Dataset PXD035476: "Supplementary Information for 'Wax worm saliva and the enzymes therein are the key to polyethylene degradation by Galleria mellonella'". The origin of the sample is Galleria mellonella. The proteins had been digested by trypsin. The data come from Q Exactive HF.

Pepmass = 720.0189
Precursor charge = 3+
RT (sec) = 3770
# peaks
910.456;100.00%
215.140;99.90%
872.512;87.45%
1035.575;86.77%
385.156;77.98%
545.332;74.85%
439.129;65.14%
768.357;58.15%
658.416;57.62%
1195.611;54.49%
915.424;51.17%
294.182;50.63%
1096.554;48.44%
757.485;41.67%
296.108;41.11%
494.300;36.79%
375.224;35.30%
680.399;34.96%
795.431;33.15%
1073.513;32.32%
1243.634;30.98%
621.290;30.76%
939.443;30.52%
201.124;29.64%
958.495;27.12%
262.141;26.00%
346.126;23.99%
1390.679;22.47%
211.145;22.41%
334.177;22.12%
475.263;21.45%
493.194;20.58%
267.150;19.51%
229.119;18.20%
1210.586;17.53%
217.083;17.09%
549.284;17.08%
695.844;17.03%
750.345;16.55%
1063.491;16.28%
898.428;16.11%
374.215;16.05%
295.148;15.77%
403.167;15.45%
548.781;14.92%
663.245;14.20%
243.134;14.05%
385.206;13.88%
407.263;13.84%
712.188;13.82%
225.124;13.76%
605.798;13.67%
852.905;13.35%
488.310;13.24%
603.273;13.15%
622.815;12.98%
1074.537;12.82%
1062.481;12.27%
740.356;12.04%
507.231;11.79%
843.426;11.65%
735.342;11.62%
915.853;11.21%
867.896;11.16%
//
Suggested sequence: KSEEFFFFK[Carboxymethyl]DDSVSLFK [0.75]; or anything else [0.25]
Neutral mass: 2157.035 Da
Fragment ions: 294.182 (y2); 346.126 (internal SEE); 407.263 (y3); 493.194 (internal SEEF); 494.300 (y4); 548.781 (y9++); 549.284 (y9++ isotope); 603.273 (b5-H2O); 621.290 (b5); 680.399 (y6); 695.844 (y11++); 750.345 (b6-H2O); 768.357 (b6); 795.431 (y7); 867.896 (b14-NH3++); 898.428 (y14-H2O++); 910.456 (y8); 915.424 (b7); 1062.481 (b8); 1063.491 (b8 isotope); 1096.554 (y9); 1243.634 (y10); 1390.679 (y11)